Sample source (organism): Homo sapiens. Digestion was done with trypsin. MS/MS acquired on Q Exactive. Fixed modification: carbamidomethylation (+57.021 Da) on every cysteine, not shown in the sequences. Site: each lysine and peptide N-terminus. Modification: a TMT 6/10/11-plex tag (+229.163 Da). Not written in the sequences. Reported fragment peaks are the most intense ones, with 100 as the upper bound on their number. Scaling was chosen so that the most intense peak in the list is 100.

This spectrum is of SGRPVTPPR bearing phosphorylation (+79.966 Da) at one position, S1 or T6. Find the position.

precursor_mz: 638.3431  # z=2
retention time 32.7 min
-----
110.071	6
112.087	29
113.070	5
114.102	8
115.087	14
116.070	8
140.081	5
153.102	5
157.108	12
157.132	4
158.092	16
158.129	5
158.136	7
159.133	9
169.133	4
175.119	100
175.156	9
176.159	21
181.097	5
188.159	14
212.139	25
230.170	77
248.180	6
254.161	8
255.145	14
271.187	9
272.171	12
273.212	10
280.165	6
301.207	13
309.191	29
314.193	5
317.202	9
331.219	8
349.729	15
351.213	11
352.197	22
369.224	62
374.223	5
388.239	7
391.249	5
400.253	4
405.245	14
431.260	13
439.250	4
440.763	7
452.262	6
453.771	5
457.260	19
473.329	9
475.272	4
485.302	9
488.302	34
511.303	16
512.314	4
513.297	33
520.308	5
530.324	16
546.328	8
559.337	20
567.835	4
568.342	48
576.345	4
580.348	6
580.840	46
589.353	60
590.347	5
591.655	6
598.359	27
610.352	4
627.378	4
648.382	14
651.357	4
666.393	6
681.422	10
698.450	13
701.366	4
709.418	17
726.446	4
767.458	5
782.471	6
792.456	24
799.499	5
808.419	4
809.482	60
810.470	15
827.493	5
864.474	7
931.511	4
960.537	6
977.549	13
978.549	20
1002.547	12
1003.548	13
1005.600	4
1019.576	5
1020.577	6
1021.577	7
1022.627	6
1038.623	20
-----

The fragment evidence, b1 at 317.202, b2 at 374.223 and b3 at 530.324, agrees with T6 but not with S1. The position is T6, as in SGRPVT(+79.97)PPR.

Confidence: 99%
Ions assigned:
imm. R-NH3 112.087
y1-H2O 157.108
y1-NH3 158.092
y1 175.119
cleaved tag 230.170
y2-H2O 254.161
y2-NH3 255.145
y2 272.171
b4^2 314.193
b1 317.202
y3-H2O 351.213
y3-NH3 352.197
y3 369.224
b2 374.223
b6-H3PO4^2 405.245
y8-H3PO4^2 431.260
y4-H3PO4 452.262
b7-H3PO4^2 453.771
b3-H2O 512.314
b3-NH3 513.297
b3 530.324
precursor-H3PO4^2 589.353
b4-NH3 610.352
b4 627.378
y6-H3PO4 648.382
a5 698.450
b5-NH3 709.418
b5 726.446
b6-H3PO4 809.482